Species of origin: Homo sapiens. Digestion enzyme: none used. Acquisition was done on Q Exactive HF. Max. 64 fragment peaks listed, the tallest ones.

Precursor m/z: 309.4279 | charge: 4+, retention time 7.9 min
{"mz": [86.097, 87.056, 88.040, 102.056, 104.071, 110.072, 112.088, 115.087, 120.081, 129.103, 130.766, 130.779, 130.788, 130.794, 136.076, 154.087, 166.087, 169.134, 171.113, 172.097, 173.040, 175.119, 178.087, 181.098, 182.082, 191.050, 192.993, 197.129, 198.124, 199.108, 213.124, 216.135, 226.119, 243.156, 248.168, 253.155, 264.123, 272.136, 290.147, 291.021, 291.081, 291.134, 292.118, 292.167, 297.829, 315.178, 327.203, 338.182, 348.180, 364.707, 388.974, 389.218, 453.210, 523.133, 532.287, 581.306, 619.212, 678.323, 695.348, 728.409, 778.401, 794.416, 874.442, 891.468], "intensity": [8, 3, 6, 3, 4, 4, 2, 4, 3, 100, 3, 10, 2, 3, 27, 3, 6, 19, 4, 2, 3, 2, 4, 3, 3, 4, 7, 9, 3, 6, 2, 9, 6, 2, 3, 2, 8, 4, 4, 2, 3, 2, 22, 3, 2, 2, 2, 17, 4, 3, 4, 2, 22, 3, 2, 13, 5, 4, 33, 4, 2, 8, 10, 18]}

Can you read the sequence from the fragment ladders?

The neutral mass of the precursor (m/z 309.4279, 4+) is 1233.682 Da.

y series, read from the C-terminus, beginning at water plus a proton (19.018):
y1 182.082: +163.064 = Y
y2 338.182: +156.100 = R
y3 453.210: +115.028 = D
y4 581.306: +128.096 = K
y5 695.348: +114.042 = N
y6 794.416: +99.068 = V
y7 891.468: +97.052 = P
Subtract the last y ion from the whole peptide (MH+): 343.22 = an unread stretch

From these steps alone: (343.22 Da)PVNKDRY.

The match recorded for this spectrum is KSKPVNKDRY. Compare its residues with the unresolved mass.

Gap 343.22 -> KSK (343.222)
Total: 1233.683 Da calculated, 1233.682 Da from the precursor.

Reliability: 99%
Explained peaks:
695.348	y5
136.076	immonium Y
453.210	y3
891.468	y7
338.182	y2
581.306	y4
874.442	y7-NH3
216.135	b2
794.416	y6
199.108	b2-NH3
88.040	immonium D
678.323	y5-NH3
348.180	y5^2
182.082	y1
198.124	b2-H2O
87.056	immonium N
112.088	immonium R-NH3
327.203	b3-NH3
297.829	y7^3